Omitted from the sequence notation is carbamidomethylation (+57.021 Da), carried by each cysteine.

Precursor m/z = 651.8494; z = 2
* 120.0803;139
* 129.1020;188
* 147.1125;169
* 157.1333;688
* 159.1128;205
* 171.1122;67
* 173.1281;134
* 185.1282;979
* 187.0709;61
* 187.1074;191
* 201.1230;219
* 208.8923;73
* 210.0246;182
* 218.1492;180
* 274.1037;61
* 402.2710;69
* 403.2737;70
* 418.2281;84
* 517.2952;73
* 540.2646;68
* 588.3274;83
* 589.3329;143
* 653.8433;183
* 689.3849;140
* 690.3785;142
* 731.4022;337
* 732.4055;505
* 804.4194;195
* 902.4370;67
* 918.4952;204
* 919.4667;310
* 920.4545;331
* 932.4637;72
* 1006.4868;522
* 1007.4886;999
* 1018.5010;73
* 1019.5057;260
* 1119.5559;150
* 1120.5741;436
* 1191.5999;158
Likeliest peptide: LALSDNTGEALAK (confidence 99%)
PTMs: none | Bonds covered: 6 of 12 | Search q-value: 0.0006 | Source protein: Probable cytosol aminopeptidase (pepA, A0A9R0U7J2) | Protein positions: 6-18 | Protein's organism: Amycolatopsis mediterranei | Precursor neutral mass: 1301.684 Da | Order not shown by the fragments: L1-A2, L3-N6, G8-E9, A10-L11
What each peak is: y1-H2O = 129.1020; y1 = 147.1125; a2 = 157.1333; b2 = 185.1282; y2-NH3 = 201.1230; y2 = 218.1492; y4 = 402.2710; y6 = 588.3274; y7 = 689.3849

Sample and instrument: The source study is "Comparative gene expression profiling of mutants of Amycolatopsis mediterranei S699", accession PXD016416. The sample material stems from Amycolatopsis mediterranei S699. Conditions of this sample: material: cells. The proteins underwent trypsin digestion. Data were collected on Q Exactive.